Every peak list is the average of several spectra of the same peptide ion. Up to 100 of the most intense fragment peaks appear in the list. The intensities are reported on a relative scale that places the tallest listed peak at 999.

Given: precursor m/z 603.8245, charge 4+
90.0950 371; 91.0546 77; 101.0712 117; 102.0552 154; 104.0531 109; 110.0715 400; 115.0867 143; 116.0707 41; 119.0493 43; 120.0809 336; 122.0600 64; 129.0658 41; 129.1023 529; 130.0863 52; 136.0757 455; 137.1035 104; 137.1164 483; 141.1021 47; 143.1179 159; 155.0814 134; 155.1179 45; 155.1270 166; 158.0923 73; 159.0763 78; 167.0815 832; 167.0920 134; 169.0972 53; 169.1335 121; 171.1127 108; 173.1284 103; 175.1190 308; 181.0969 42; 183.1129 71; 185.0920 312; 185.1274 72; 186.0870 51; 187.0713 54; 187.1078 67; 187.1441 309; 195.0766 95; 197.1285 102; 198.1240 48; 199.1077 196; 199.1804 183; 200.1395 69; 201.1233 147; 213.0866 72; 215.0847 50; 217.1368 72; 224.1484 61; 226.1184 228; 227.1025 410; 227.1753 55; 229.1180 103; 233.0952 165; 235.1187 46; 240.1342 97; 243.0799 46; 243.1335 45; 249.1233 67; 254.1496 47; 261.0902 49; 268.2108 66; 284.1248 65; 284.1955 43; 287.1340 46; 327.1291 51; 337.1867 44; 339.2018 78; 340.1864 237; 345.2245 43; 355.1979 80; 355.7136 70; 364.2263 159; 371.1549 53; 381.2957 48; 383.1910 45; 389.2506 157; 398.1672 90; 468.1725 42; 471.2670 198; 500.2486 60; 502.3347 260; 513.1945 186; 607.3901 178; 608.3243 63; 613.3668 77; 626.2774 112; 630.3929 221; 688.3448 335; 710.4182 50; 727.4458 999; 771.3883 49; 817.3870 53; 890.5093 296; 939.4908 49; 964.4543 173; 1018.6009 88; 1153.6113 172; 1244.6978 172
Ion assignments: 175.12 y1 | 389.25 y3 | 502.33 y4 | 630.39 y5 | 727.45 y6 | 364.23 y6 2+ | 890.51 y7 | 1018.60 y8 | 1244.70 y10 | 158.09 y1-NH3 | 613.37 y5-NH3 | 710.42 y6-NH3 | 355.71 y6-NH3 2+ | 337.19 int(PEK-H2O) | 339.20 int(PQL) | 355.20 int(PEK) | 101.07 imm(Q) | 102.06 imm(E) | 110.07 imm(H) | 136.08 imm(Y)
Putative IDs:
* HETLEDAVK[Label:13C(6)15N(2)]HPEKYPQLTIR, probability 0.90
Modifications: a heavy SILAC label on K9
Matched intensity: 29%
Bond coverage: 8 of 19

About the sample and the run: Sample source (organism): Escherichia coli. Peptide fragmentation: HCD.